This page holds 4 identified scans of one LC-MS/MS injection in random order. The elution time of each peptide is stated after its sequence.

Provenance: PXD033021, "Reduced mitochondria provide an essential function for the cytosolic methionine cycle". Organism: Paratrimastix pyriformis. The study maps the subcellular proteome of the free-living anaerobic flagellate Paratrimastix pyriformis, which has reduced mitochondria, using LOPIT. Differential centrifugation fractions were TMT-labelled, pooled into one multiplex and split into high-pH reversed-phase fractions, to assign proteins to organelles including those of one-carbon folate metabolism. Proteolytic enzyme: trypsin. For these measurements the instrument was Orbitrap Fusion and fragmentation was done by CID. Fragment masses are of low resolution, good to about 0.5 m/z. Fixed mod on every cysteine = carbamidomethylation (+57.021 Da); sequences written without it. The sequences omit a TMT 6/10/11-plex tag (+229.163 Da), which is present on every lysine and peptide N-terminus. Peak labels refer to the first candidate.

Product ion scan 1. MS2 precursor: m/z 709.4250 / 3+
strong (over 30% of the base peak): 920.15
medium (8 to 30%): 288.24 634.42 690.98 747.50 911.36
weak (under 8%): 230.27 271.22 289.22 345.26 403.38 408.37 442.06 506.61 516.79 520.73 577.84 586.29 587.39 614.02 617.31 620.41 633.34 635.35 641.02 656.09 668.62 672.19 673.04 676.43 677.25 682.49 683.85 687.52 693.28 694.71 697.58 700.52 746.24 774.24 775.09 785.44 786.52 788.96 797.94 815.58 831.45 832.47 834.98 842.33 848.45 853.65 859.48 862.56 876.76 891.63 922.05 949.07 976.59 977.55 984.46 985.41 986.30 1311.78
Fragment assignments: y2 (288.24), y6 (746.24), y7 (859.48), y12²⁺ (834.98), y13²⁺ (891.63), b1 (345.26), b3 (815.58), b3²⁺ (408.37), b6²⁺ (577.84), b7²⁺ (634.42), b8²⁺ (690.98), b9²⁺ (747.50), b10²⁺ (797.94), b11²⁺ (862.56), b12²⁺ (920.15), b13²⁺ (976.59), b11-H2O²⁺ (853.65), b12-H2O²⁺ (911.36)
Potential peptides:
#1 DIKPQNLLLTEDLR	0.99
tR = 111.1 min

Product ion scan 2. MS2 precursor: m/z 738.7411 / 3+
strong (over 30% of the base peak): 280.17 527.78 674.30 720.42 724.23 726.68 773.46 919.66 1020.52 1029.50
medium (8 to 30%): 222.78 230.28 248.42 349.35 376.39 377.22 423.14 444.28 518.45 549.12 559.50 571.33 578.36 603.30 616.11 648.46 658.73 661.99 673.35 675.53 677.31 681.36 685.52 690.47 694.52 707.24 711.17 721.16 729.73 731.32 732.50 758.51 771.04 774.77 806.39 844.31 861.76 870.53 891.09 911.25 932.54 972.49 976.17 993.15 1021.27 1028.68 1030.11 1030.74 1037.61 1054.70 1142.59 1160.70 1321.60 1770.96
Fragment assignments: y3 (444.28), y3²⁺ (222.78), y4 (559.50), y4²⁺ (280.17), y9 (1054.70), y9²⁺ (527.78), y10²⁺ (578.36), y15²⁺ (806.39), y17²⁺ (919.66), b1 (377.22), b3 (603.30), b5 (773.46), b6 (844.31), b7 (972.49), b9 (1160.70), b15 (1770.96), b17²⁺ (1020.52), y9-NH3 (1037.61), b9-H2O (1142.59), a1 (349.35), y5 or b4 (674.30), y14²⁺ or b13²⁺ (771.04)
Potential peptides:
#1 FPEAVAQSTPGILDDLRR	0.99
tR = 121.3 min

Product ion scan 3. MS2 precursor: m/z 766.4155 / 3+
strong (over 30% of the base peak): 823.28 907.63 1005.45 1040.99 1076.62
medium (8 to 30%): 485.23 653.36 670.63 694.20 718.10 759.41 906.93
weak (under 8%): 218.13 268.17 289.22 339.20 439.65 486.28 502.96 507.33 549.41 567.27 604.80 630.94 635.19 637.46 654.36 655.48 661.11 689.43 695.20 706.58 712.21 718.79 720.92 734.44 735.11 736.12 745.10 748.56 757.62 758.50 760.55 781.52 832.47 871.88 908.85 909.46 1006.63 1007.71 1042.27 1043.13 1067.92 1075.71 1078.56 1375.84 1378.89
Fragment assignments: y2 (218.13), y3 (289.22), y5 (485.23), y7 (653.36), y8 (781.52), y9 (909.46), b9²⁺ (630.94), b12²⁺ (823.28), b14²⁺ (906.93), b16²⁺ (1005.45), b17²⁺ (1040.99), y5 M+1 (486.28), y7 M+1 (654.36)
Potential peptides:
#1 RPAPPQQQQQQQPAPVAAQ	0.99
tR = 54.8 min

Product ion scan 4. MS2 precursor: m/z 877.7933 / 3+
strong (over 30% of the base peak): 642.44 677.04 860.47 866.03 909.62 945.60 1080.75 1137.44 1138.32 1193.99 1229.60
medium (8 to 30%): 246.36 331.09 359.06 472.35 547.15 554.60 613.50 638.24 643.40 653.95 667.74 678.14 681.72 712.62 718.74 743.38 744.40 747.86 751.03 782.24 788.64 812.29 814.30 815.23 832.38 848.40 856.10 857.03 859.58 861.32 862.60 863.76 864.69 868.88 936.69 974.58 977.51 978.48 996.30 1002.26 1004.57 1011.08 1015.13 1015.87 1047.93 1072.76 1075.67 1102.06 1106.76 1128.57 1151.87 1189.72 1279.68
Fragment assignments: y3 (359.06), y4 (472.35), y6 (642.44), y7 (743.38), y8 (814.30), y9 (977.51), y10 (1137.44), y12 (1279.68), b3 (547.15), b7 (974.58), b8 (1075.67), b12²⁺ (747.86), b14²⁺ (909.62), b18²⁺ (1080.75), b20²⁺ (1193.99), b21²⁺ (1229.60), b11²⁺ or y13-H2O²⁺ (712.62), y6 M+1 (643.40), y10 M+1 (1138.32)
Potential peptides:
#1 FGLPCGLTNYAACYATGLLLAR	0.99
tR = 172.7 min